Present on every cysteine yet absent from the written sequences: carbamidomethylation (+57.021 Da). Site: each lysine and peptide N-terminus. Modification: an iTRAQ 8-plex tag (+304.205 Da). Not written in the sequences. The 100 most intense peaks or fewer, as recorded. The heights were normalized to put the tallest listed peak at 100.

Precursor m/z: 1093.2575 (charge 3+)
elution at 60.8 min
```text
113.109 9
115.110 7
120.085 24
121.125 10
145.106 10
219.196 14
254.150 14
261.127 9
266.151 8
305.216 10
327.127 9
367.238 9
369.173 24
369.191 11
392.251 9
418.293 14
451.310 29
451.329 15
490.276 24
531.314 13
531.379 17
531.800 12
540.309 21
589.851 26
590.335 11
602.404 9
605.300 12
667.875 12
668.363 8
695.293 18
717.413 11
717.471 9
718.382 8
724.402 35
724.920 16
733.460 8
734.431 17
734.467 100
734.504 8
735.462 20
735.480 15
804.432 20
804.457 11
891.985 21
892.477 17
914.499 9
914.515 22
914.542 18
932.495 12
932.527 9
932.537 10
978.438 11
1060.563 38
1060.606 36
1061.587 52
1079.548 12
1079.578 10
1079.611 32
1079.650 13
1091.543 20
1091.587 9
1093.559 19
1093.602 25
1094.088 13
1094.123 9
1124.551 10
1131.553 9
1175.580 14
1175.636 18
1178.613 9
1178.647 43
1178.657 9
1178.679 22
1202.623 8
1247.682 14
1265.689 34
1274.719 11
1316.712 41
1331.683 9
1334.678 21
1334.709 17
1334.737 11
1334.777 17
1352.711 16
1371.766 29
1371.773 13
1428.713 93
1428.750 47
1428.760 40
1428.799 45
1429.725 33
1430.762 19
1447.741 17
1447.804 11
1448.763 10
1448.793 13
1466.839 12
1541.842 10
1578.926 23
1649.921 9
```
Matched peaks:
451.31,y(1) +K
734.47,y(4) +PSV
1060.61,y(7) +PND
1175.64,y(8) +D
1331.68,y(10) +GV
1428.76,y(11) +P
1541.84,y(12) +L
1430.76,y(25) 2+
418.29,b(1) +L
531.38,b(2) +L
602.40,b(3) +A
932.54,b(6) +DQS
1079.61,b(7) +F
1178.68,b(8) +V
1265.69,b(9) +S
1352.71,b(10) +S
1578.93,b(12) +IL
1649.92,b(13) +A
1091.59,y(19)-NH3 2+
914.52,b(6)-H2O
1061.59,b(7)-H2O
1247.68,b(9)-H2O
1334.74,b(10)-H2O
1447.80,b(11)-H2O
1448.79,b(11)-NH3
254.15,internal PGV
327.13,internal DPN
369.17,internal PGVD
113.11,tag reporter
115.11,tag reporter
Proposed peptide: LLADQSFVSSILASLPGVDPNDPSVK (prob. 0.99)
Mods: only the fixed ones
Chemical formula: C133[13C]14H241N35[15N]2O46
Theoretical neutral mass: 3276.8067 Da
Matched intensity: 34%
Stretches of unproven order: D4-S6, G17-V18, P20-D22, P23-V25

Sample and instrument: The sample was taken from Arachis hypogaea. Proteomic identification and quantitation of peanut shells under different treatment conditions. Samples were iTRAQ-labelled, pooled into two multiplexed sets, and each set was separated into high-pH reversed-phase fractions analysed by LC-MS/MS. Sample conditions: run type: fraction series; material: shell; extract: high-pH reversed-phase peptide fraction; itraq channels: mixed treatment conditions. The protease here was trypsin. The mass spectrometer used for acquisition was TripleTOF 5600.